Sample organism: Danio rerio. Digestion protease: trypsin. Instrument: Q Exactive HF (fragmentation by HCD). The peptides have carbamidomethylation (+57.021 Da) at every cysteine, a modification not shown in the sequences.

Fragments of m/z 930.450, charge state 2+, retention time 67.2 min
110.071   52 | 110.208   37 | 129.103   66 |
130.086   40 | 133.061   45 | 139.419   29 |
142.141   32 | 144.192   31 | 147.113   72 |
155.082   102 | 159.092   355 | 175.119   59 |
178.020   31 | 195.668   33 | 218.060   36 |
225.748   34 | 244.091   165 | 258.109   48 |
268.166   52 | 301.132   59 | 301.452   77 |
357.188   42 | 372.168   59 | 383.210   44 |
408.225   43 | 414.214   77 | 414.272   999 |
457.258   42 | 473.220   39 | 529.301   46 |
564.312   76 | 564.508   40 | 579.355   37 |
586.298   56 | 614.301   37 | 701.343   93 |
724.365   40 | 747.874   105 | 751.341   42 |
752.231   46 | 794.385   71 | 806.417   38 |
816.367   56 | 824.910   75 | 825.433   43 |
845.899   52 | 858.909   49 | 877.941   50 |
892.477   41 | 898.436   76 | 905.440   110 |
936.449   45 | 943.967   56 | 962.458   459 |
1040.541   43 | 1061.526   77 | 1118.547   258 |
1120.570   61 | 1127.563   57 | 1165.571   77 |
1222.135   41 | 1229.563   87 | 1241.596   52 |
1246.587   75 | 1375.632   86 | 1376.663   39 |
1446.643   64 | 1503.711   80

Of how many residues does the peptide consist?
Number of residues: 19.

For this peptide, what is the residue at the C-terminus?
The residue is lysine (K).

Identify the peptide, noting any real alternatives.
IGWGAEQGVGGFGDDPGIK (99%)

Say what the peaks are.
147.11: y1, 414.27: y4, 529.30: y5, 701.34: y7, 905.44: y9, 962.46: y10, 1061.53: y11, 1118.55: y12, 1246.59: y13, 1375.63: y14, 1503.71: y16, 357.19: b3, 414.21: b4, 614.30: b6, 898.44: b9, 1446.64: b15, 129.10: y1-H2O, 130.09: y1-NH3, 473.22: y10-NH3 2+, 1229.56: y13-NH3, 586.30: a6, 155.08: int PG, 258.11: int EQ, 268.17: int PGI, 301.13: int GWG, 372.17: int GWGA, 159.09: immonium W